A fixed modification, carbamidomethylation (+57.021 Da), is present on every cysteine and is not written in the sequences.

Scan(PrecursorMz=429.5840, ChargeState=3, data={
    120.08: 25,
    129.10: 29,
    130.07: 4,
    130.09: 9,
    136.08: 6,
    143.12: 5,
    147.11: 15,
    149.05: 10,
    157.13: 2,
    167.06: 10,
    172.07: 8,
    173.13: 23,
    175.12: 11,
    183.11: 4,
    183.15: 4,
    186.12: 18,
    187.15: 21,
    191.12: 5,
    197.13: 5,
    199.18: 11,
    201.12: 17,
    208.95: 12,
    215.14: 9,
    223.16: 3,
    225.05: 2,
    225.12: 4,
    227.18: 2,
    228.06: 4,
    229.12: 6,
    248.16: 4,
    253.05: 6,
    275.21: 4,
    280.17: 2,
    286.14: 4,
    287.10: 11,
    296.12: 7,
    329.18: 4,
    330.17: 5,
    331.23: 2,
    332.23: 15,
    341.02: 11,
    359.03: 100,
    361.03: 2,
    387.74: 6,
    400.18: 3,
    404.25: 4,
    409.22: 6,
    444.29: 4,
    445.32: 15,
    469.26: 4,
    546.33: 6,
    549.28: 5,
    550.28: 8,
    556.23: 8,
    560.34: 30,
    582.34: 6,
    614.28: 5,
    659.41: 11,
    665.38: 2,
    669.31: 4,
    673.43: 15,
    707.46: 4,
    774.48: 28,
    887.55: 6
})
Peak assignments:
147.11  y1 +K
275.21  y2 +K
332.23  y3 +G
445.32  y4 +I
223.16  y4++
560.34  y5 +D
673.43  y6 +I
774.48  y7 +T
387.74  y7++
887.55  y8 +I
444.29  y8++
172.07  b2 +NG
287.10  b3 +D
129.10  y1-H2O
130.09  y1-NH3
286.14  internal-GDI
330.17  internal-TID
Leading candidate: NGDIITIDIGKK
Posterior probability: 99%
Other contenders: n/a
Precursor error: +4.7 ppm
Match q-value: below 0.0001

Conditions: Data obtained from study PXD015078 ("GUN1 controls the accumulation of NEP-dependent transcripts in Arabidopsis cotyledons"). Sample organism: Arabidopsis thaliana. Sample conditions: strain: Col-0; genotype: wild type; material: seedlings (cotyledons); treatment: none (no lincomycin); time: 6 days after sowing; extract: soluble protein fraction. The peptides result from digestion with trypsin. Acquired on Q Exactive.